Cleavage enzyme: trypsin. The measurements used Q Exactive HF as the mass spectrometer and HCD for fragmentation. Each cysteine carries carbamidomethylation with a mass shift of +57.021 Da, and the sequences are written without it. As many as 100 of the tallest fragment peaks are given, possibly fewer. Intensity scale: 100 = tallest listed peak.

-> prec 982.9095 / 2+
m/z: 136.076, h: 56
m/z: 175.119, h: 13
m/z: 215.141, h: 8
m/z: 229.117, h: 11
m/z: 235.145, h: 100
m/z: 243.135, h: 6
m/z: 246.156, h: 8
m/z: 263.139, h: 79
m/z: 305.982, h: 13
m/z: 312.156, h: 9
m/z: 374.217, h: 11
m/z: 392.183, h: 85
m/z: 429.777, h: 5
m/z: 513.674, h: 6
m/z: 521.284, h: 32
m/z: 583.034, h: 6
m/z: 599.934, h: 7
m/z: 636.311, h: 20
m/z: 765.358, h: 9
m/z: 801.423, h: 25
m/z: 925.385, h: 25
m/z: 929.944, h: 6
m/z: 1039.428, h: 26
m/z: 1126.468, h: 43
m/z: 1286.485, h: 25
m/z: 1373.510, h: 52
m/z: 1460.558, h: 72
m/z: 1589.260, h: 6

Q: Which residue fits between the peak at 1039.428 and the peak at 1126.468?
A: Observed 87.040, residue mass 87.032, matched to serine (S).

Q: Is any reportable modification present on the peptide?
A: No, none to report.

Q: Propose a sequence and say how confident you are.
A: YVEISSCSNCEDFQAR - high

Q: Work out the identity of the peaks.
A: y(1) (175.119) | y(2) (246.156) | y(3) (374.217) | y(4) (521.284) | y(5) (636.311) | y(6) (765.358) | y(7) (925.385) | y(8) (1039.428) | y(9) (1126.468) | y(10) (1286.485) | y(11) (1373.510) | y(12) (1460.558) | b(2) (263.139) | b(3) (392.183) | a(2) (235.145) | internal EI-28 (215.141) | internal VE (229.117) | internal EI (243.135) | imm(Y) (136.076)

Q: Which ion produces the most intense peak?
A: Assignment for m/z 235.145: a(2), i.e. the first 2 residues (YV), charge 1+, minus CO.